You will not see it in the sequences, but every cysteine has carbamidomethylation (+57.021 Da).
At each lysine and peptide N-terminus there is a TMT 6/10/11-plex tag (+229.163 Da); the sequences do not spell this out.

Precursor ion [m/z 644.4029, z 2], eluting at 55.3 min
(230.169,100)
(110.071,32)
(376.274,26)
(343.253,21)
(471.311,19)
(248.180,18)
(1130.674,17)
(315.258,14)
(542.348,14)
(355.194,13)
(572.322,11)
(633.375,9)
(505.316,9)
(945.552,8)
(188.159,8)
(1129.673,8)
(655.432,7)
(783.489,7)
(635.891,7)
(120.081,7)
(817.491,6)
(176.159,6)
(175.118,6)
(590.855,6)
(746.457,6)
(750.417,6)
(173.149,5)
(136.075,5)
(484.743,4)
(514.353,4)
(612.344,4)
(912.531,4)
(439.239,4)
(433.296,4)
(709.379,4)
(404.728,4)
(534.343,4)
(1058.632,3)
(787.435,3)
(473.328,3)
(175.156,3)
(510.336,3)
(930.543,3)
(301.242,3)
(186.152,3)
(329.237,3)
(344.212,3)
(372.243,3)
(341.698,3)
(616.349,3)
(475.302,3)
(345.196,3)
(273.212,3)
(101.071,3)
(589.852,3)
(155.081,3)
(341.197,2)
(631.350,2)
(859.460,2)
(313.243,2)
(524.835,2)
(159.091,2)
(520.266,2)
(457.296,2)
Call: LQALQEK
Probability: 99%
Calculated monoisotopic mass: 1286.7964 Da | Precursor error: -4.0 ppm | Explained intensity: 53% | Protein: Protein SREK1IP1 (Srek1ip1, Q4V9W2) | Location: 62-68 | Organism: Mus musculus | Order not shown by the fragments: none
Fragment ions:
376.274  y1
505.316  y2
633.375  y3
746.457  y4
817.491  y5
945.552  y6
343.253  b1
471.311  b2
542.348  b3
655.432  b4
783.489  b5
912.531  b6
616.349  y3-17
315.258  a1
514.353  a3
635.891  prec-17^2+
101.071  imm. Q
230.169  cleaved tag

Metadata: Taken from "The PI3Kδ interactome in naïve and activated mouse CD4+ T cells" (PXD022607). Sample: Mus musculus. Sample details: material: CD4+ T cell blasts; extract: streptavidin affinity purification; mixed: p110δ-AviTag vs control pull-down, unstimulated vs TCR-stimulated. For digestion, trypsin was used. Acquired on Q Exactive Plus with HCD.